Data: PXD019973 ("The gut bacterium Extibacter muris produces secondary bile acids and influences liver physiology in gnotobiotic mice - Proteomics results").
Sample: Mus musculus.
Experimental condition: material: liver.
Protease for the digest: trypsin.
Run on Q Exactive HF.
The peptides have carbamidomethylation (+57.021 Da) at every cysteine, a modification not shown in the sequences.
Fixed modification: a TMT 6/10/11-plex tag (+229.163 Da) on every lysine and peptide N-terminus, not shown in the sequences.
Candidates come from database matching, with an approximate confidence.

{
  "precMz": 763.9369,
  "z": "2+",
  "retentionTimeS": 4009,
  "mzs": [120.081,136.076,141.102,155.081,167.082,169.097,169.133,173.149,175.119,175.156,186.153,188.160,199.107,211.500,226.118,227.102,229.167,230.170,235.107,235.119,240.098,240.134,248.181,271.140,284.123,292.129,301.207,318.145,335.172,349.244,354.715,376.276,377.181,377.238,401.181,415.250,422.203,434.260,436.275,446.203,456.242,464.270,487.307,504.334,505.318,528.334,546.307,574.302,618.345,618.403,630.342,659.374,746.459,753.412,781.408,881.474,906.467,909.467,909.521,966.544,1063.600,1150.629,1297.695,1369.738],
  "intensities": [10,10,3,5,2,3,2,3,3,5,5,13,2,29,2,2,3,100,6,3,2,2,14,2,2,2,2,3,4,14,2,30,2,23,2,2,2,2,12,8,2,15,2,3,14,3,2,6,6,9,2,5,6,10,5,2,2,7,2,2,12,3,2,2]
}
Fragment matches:
376.28 → y1+ +K
505.32 → y2+ +E
618.40 → y3+ +I
746.46 → y4+ +Q
909.52 → y5+ +Y
966.54 → y6+ +G
1063.60 → y7+ +P
1150.63 → y8+ +S
377.24 → b1+ +F
464.27 → b2+ +S
618.35 → b4+ +PG
781.41 → b5+ +Y
909.47 → b6+ +Q
487.31 → y2-H2O+
349.24 → a1+
436.28 → a2+
753.41 → a5+
881.47 → a6+
318.15 → int(PGY)
446.20 → int(PGYQ)
120.08 → F immonium
136.08 → Y immonium
230.17 → intact tag
Sequences that fit: {"FSPGYQIEK": "99%"}
Mods: only the fixed ones | Chemical formula: C66[13C]8H113N13[15N]2O19 | Theoretical neutral mass: 1525.8546 Da | Mass error: +3.0 ppm | Matched intensity: 66% | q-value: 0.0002